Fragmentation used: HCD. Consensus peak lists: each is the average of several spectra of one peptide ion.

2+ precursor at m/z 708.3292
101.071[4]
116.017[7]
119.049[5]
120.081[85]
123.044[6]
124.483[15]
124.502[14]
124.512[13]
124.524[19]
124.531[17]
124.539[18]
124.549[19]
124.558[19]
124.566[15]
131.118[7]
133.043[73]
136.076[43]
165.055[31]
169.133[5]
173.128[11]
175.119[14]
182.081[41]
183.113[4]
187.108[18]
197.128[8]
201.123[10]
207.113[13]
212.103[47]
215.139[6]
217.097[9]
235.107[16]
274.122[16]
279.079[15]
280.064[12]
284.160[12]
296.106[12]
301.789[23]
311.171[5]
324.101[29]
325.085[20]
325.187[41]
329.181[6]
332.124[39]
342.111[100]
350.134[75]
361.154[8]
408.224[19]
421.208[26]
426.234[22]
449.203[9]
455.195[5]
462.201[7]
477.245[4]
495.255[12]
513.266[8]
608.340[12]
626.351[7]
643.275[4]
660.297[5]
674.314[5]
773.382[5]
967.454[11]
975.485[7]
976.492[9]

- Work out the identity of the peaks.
  imm F 120.081
imm C(cam) 133.043
imm Y 136.076
y1 182.081
a2 207.113
b2-H2O 217.097
b2 235.107
internal VPN 311.171
y2-H2O 324.101
internal PNL 325.187
internal NLT 329.181
b3-H2O 332.124
y2 342.111
b3 350.134
internal SLC[Carbamidomethyl] 361.154
a4 421.208
internal PNLT 426.234
b4 449.203
y3 455.195
internal TSLC[Carbamidomethyl] 462.201
internal PNLTS 513.266
internal PNLTSL 626.351
y5 643.275
b6 660.297
b7 773.382
y8 967.454

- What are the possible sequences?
  FSDVPNLTSLC[Carbamidomethyl]Y [99%]

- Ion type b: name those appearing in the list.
  b2, b3, b4, b6 and b7.

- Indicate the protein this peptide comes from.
  Enterobactin synthase component F (entF, P11454), residues 566 to 577.